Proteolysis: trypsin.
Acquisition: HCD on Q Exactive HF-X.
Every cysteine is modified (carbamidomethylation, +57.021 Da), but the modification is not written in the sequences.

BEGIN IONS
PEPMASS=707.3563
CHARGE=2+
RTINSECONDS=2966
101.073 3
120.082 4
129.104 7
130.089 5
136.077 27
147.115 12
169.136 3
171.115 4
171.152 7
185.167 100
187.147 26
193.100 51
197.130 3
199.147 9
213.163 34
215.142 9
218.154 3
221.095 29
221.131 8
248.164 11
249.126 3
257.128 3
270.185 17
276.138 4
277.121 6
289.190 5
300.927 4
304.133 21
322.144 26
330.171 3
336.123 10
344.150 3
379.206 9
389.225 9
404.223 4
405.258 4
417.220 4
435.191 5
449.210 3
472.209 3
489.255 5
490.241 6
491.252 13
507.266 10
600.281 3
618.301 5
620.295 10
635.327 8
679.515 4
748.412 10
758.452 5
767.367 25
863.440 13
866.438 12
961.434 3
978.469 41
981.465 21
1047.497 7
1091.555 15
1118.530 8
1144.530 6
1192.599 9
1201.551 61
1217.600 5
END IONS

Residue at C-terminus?
Lysine, written K.

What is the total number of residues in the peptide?
13 residues in total.

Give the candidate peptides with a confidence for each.
VIGYDVFESDAAK - 99%

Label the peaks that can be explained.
{"120.082": "imm. F", "129.104": "y1-H2O", "130.089": "y1-NH3", "136.077": "imm. Y", "147.115": "y1", "171.115": "internal IG", "185.167": "a2", "213.163": "b2", "218.154": "y2", "249.126": "internal FE-CO", "270.185": "b3", "277.121": "internal FE", "289.190": "y3", "336.123": "internal GYD", "404.223": "y4", "435.191": "internal GYDV", "449.210": "internal IGYD", "491.252": "y5", "620.295": "y6", "767.367": "y7", "866.438": "y8", "981.465": "y9", "1144.530": "y10", "1201.551": "y11"}
Further peaks fit a co-eluting peptide: GYTLDDLQQMTK (2+, m/z 706.84): b2 221.095, y2 248.164, b3 322.144, y3 379.206, y4 507.266, y5 635.327, y6 748.412, y7 863.440, y8 978.469, y9 1091.555, y10 1192.599